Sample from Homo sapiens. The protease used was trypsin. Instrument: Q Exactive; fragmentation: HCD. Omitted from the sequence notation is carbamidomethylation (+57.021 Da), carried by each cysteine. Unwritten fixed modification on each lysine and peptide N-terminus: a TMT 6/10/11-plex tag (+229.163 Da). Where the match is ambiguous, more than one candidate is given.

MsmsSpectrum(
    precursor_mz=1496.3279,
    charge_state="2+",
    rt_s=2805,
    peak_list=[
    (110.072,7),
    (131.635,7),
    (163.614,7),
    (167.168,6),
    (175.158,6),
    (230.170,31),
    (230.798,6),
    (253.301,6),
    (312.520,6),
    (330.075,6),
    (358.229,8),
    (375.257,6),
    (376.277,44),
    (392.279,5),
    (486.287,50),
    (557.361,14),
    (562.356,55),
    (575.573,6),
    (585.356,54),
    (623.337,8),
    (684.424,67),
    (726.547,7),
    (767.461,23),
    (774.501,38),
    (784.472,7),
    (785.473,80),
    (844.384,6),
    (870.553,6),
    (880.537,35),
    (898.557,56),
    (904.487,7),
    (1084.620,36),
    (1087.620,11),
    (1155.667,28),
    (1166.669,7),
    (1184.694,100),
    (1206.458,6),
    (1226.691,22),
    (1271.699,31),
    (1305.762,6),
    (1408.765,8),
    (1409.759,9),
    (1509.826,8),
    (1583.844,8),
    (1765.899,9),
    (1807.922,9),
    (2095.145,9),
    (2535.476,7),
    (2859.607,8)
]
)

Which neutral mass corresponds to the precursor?
The m/z less the proton mass (1.00728), all multiplied by 2, is 2990.641 Da.

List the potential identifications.
AGQVVTIWAAGAGATHSPPTDLVWK 0.99

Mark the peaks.
376.277 (y1), 562.356 (y2), 774.501 (y4), 1087.620 (y7), 1184.694 (y8), 1271.699 (y9), 1408.765 (y10), 1509.826 (y11), 358.229 (b2), 486.287 (b3), 585.356 (b4), 684.424 (b5), 785.473 (b6), 898.557 (b7), 1084.620 (b8), 1155.667 (b9), 1226.691 (b10), 1583.844 (b15), 904.487 (b17^2+), 1166.669 (y8-18), 767.461 (b6-18), 880.537 (b7-18), 557.361 (a4), 623.337 (PPTDLV internal), 110.072 (imm H), 230.170 (intact tag), 1409.759 (y10 13C)

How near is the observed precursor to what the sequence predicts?
The mass error is +1.0 ppm, as the calculated m/z is 1496.3265.

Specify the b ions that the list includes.
b2, b3, b4, b5, b6, b7, b8, b9, b10, b15 and b17.

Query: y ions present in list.
y1, y2, y4, y7, y8, y9, y10 and y11.